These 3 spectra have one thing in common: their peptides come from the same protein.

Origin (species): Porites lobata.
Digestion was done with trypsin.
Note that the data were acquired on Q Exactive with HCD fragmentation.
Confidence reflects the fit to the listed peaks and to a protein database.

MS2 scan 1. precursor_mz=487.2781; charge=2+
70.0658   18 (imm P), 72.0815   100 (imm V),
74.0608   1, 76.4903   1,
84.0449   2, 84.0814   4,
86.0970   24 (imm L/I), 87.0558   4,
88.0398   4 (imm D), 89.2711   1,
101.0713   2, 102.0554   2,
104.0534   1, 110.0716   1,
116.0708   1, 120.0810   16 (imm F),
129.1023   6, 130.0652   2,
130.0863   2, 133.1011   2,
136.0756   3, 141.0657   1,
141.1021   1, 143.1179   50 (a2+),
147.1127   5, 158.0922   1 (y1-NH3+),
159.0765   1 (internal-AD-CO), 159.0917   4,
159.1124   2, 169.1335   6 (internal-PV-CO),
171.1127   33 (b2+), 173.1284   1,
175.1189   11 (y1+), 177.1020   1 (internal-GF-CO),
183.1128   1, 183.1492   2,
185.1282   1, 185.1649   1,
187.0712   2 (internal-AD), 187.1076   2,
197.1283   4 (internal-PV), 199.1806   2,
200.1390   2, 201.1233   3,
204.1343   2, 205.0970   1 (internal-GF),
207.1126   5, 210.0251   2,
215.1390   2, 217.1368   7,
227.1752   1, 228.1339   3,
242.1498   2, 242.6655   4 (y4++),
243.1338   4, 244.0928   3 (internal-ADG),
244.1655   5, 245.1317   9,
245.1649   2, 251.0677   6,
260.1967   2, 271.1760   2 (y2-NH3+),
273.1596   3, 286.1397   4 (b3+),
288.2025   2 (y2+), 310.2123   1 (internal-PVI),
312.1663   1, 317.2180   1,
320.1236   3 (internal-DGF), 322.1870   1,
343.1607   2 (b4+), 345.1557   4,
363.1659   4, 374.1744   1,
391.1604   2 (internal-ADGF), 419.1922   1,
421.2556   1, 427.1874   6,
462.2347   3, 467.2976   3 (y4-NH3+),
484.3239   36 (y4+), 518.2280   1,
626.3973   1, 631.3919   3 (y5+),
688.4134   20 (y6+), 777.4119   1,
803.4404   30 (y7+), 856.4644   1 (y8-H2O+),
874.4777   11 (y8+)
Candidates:
1. VADGFPVIR (99%)

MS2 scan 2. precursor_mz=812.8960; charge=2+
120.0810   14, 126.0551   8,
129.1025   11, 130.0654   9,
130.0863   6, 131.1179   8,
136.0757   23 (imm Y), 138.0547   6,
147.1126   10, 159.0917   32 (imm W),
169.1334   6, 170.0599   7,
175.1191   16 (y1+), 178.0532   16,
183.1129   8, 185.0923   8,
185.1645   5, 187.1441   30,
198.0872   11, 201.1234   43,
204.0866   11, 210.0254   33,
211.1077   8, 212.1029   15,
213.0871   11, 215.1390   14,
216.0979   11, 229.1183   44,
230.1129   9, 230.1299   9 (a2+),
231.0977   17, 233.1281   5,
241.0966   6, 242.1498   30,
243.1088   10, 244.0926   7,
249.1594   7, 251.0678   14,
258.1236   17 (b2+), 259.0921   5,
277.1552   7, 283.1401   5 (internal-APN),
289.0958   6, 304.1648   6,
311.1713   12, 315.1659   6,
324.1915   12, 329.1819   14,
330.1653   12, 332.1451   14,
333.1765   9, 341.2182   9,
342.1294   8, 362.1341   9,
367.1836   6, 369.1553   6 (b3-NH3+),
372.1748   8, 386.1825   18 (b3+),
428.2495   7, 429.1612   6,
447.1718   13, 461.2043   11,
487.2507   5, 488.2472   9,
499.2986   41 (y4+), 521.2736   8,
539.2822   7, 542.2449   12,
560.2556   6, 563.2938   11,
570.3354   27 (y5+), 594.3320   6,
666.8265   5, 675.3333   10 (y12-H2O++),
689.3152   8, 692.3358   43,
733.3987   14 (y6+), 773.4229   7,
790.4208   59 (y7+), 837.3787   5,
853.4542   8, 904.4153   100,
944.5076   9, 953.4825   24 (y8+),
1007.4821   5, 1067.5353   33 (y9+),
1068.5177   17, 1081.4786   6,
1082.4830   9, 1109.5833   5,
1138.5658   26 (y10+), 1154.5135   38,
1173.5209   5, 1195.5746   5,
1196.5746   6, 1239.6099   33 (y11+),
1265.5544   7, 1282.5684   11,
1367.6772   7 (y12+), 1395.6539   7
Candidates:
1. WAQTANYGYAPNLR (99%)

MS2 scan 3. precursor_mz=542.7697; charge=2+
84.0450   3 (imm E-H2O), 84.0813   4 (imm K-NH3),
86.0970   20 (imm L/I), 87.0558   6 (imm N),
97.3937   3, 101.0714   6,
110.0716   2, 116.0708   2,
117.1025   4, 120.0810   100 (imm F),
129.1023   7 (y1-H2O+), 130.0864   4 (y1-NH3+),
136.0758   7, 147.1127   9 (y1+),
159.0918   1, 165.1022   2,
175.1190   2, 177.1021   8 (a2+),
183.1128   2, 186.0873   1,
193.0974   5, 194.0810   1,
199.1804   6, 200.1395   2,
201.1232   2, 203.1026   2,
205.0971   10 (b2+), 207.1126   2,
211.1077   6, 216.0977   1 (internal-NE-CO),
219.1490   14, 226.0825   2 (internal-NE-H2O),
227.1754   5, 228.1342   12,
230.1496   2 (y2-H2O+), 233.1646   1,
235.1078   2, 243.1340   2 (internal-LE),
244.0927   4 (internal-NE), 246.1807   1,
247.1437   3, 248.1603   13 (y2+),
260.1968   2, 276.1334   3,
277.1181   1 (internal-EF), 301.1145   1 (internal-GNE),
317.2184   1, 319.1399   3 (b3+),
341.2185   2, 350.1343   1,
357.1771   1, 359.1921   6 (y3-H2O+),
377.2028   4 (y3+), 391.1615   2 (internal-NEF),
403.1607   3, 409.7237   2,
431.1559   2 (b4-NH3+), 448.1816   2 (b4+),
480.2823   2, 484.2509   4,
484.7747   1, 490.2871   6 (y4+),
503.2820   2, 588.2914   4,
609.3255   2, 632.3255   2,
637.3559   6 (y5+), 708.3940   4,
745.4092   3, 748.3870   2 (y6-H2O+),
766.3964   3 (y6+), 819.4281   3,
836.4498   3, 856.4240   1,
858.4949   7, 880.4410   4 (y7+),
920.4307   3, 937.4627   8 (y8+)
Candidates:
1. FGNEFLETK (99%)
Apparently also in the isolation window: VFQVEYAVK, charge 2, m/z 541.80; its peaks: 246.1807 = y2+; 247.1437 = b2+; 317.2184 = y3+; 480.2823 = y4+; 609.3255 = y5+; 708.3940 = y6+; 836.4498 = y7+

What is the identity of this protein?
Sialate O-acetylesterase domain-containing protein (PLOB_00031542, A0ABN8NWM7).

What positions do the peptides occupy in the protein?
FGNEFLETK (72-80), VADGFPVIR (346-354), WAQTANYGYAPNLR (355-368).

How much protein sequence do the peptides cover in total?
32 of its 543 residues (6%).